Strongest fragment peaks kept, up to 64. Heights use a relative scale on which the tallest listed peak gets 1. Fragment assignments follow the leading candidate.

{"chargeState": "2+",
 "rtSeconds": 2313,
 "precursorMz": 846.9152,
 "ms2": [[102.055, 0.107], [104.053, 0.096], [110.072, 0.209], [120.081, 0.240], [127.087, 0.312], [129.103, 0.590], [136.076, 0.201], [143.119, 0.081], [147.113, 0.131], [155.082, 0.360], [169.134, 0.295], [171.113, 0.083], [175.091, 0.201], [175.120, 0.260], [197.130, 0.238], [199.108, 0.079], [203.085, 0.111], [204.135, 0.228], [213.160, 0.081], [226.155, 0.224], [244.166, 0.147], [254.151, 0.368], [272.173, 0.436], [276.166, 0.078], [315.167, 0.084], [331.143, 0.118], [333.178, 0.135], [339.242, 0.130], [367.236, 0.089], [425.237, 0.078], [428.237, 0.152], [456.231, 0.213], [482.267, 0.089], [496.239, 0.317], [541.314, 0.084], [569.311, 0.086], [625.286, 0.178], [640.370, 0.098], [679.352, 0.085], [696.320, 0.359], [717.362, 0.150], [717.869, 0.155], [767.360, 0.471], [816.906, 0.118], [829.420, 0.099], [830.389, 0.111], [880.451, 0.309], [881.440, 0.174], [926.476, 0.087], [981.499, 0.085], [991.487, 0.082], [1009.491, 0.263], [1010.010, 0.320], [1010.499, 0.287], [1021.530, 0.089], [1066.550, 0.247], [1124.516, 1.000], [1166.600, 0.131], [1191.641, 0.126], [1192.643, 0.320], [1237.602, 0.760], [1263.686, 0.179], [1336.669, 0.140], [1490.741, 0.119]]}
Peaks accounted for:
147.113: y1
204.135: y2
333.178: y3
496.239: y4
625.286: y5
696.320: y6
767.360: y7
880.451: y8
1009.491: y9
1124.516: y10
1237.602: y11
1336.669: y12
717.362: y13^2+
1490.741: y14
203.085: b2
456.231: b5
569.311: b6
926.476: b9
129.103: y1-18
315.167: y3-18
991.487: y9-18
175.091: a2
428.237: a5
127.087: internal GP-28
155.082: internal GP
169.134: internal PV-28
197.130: internal PV
213.160: internal VI
254.151: internal GPV
367.236: internal GPVI
102.055: Imm-E
104.053: Imm-M
136.076: Imm-Y
717.869: y13^2+ iso1
1010.499: y9 iso1
Best hit: AMGPVIDELAAEYEGK (99%)
Mods: none; Calculated mass: 1691.8076 Da; Mass error: +4.8 ppm; Intensity explained: 66%; Bonds covered: 14 of 15; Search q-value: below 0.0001; Protein: Thioredoxin (trx, Q72B01); Residues: 35-50; Taxon: Nitratidesulfovibrio vulgaris; Observed mass: 1691.816 Da; Residues whose order the peaks leave open: A1-M2

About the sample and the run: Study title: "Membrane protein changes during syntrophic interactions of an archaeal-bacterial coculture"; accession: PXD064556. Species in the dataset: Nitratidesulfovibrio vulgaris str. Hildenborough and Methanococcus maripaludis S2. The sample: material: whole cells; medium: CCMA medium, anaerobic, 37 °C; time: stationary phase. enzyme=trypsin. Mass spectrometer Orbitrap Exploris 480, fragmentation HCD.